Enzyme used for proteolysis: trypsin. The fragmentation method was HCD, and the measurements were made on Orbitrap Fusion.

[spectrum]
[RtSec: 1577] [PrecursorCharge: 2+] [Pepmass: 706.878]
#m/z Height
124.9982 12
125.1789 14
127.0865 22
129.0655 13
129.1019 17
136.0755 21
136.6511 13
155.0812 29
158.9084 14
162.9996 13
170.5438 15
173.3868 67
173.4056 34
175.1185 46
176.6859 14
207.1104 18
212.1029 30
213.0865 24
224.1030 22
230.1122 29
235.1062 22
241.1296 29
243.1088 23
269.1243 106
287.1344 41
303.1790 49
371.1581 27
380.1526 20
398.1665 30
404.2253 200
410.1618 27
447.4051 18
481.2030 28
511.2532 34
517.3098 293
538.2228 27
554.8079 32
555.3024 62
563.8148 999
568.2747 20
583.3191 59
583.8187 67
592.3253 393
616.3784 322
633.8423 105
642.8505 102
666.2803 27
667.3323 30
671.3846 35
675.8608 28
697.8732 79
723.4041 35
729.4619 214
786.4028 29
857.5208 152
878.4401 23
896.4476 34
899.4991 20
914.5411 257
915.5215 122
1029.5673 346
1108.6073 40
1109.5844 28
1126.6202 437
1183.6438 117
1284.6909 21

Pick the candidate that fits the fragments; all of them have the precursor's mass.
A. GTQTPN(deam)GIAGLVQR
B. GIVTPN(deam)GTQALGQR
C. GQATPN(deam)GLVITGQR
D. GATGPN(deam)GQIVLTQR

(D)
Matching b and y ions: 5 for A, 3 for B, 2 for C and 19 for D.

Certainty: very high
Annotated peaks: 175.1185 [y(1) +R], 303.1790 [y(2) +Q], 404.2253 [y(3) +T], 517.3098 [y(4) +L], 616.3784 [y(5) +V], 729.4619 [y(6) +I], 857.5208 [y(7) +Q], 914.5411 [y(8) +G], 1029.5673 [y(9) +N(deam)], 1126.6202 [y(10) +P], 563.8148 [y(10)(2+)], 1183.6438 [y(11) +G], 592.3253 [y(11)(2+)], 1284.6909 [y(12) +T], 642.8505 [y(12)(2+)], 129.0655 [b(2) +GA], 230.1122 [b(3) +T], 287.1344 [b(4) +G], 896.4476 [b(10)], 1108.6073 [y(10)-H2O], 554.8079 [y(10)-H2O(2+)], 555.3024 [y(10)-NH3(2+)], 583.3191 [y(11)-H2O(2+)], 633.8423 [y(12)-H2O(2+)], 212.1029 [b(3)-H2O], 269.1243 [b(4)-H2O], 481.2030 [b(6)-H2O], 538.2228 [b(7)-H2O], 666.2803 [b(8)-H2O], 878.4401 [b(10)-H2O], 697.8732 [p-H2O(2+)], 127.0865 [GP-CO internal], 155.0812 [GP internal], 213.0865 [PN(deam) internal], 371.1581 [TGPN(deam) internal], 398.1665 [PN(deam)GQ internal], 511.2532 [PN(deam)GQI internal], 583.8187 [y(11)-H2O(2+)+i]